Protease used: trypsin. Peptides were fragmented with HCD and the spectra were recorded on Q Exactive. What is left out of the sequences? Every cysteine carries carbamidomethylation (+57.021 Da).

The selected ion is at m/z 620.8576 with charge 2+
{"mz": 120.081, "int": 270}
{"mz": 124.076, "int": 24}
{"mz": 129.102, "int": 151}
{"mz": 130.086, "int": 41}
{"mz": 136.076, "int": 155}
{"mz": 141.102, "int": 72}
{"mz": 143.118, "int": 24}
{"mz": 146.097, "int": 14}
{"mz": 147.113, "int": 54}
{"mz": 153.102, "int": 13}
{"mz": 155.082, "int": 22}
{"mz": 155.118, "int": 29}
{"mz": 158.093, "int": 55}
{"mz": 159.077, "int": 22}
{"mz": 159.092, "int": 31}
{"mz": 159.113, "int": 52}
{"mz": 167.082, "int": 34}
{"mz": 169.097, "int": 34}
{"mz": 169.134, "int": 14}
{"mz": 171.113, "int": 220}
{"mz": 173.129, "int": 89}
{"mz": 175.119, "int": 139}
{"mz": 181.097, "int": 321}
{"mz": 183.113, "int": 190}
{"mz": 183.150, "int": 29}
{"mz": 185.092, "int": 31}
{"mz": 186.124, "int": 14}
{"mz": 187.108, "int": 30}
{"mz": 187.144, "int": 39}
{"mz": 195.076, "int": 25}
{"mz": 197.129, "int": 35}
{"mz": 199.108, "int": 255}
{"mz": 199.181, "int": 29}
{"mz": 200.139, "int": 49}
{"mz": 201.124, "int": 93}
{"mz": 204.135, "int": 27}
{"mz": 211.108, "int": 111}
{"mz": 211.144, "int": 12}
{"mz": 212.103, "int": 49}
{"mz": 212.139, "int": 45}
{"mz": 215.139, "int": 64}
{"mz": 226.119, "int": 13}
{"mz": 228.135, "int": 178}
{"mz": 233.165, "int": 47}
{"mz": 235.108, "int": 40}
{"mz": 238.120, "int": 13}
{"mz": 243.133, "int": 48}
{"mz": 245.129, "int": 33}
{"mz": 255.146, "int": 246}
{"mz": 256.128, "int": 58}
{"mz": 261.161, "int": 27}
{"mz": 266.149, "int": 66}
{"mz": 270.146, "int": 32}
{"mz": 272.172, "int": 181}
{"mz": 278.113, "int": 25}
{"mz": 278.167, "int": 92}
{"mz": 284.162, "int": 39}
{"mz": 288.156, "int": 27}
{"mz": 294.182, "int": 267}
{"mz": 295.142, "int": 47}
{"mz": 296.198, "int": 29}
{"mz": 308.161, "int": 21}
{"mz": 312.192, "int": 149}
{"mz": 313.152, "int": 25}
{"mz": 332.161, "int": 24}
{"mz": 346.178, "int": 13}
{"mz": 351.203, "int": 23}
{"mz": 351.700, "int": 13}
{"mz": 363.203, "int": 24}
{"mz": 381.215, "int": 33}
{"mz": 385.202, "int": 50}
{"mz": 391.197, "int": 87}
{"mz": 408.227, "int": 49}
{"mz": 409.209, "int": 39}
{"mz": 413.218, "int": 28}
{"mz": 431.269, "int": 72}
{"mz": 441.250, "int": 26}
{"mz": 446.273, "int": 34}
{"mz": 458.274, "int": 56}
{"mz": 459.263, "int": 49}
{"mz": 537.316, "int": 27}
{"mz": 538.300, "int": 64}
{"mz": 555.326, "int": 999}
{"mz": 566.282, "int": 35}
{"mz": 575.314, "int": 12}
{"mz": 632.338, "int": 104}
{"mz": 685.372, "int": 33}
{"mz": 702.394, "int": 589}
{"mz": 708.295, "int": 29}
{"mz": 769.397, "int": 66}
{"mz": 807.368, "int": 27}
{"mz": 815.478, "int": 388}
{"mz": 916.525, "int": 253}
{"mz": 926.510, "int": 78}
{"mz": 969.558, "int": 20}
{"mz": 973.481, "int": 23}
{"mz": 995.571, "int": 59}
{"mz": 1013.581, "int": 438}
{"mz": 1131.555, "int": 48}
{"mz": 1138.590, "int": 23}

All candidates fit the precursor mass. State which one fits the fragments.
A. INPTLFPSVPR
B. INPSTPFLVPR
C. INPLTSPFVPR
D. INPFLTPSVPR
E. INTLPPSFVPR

A

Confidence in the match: secure
Fragment ions: immonium F 120.081, y1-17 158.093, internal SV-28 159.113, internal PS-18 167.082, internal SV-18 169.097, internal VP-28 169.134, internal PT-28 171.113, y1 175.119, internal PT-18 181.097, internal PS 185.092, internal SV 187.108, internal TL-28 187.144, internal VP 197.129, internal PT 199.108, a2 200.139, b2-17 211.108, internal NP 212.103, internal TL 215.139, b2 228.135, internal LF-28 233.165, internal FP 245.129, y2-17 255.146, internal LF 261.161, internal PSV-18 266.149, y2 272.172, y5^2+ 278.167, internal PSV 284.162, internal PTL-18 294.182, internal NPT-18 295.142, b3-17 308.161, internal PTL 312.192, internal NPT 313.152, internal FPS 332.161, y6^2+ 351.700, internal PSVP 381.215, b4-18 408.227, b4-17 409.209, y4-17 441.250, y4 458.274, internal PTLF 459.263, y5-18 537.316, y5-17 538.300, y5 555.326, y6-17 685.372, y6 702.394, y7 815.478, y8 916.525, y9-18 995.571, y9 1013.581